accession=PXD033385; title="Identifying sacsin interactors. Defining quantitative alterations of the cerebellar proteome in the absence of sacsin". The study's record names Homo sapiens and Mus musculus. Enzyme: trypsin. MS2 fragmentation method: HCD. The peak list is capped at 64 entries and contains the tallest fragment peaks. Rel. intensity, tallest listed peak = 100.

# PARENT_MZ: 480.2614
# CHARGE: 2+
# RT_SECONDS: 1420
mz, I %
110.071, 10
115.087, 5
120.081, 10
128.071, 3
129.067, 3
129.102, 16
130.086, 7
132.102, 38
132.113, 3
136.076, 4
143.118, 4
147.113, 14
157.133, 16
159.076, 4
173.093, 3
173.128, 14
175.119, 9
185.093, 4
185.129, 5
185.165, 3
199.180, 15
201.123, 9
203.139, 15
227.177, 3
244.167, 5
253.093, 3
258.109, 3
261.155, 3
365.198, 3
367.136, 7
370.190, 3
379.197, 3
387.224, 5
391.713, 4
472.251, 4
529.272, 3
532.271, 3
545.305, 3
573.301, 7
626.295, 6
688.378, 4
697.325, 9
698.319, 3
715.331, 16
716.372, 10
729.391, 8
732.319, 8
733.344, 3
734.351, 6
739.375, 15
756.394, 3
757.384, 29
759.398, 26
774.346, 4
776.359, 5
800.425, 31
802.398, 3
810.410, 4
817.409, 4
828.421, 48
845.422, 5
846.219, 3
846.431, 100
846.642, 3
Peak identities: y1 +L = 132.102, y2 +A = 203.139, y4 +PS = 387.224, y7 +DRT = 759.398, y8 +S = 846.431, b2 +IS = 201.123, b4 +DR = 472.251, b5 +T = 573.301, b7 +PS = 757.384, b7^2+ = 379.197, b8 +A = 828.421, y2-H2O = 185.129, b7-H2O = 739.375, b7-H2O^2+ = 370.190, b8-H2O = 810.410, a2 = 173.128, a5 = 545.305, a7 = 729.391, a8 = 800.425, internal-SA = 159.076, internal-PS = 185.093
Proposed peptide: ISDRTPSAL
P(correct): 0.99
Mods: none; Monoisotopic mass: 958.5084 Da; Precursor mass error: -0.1 ppm; Matched intensity: 59%; Backbone bonds with an ion: 6 of 8; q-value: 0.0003; Termini: one end was not made by the enzyme; Order not fixed by the main ion series: D3-R4, P6-S7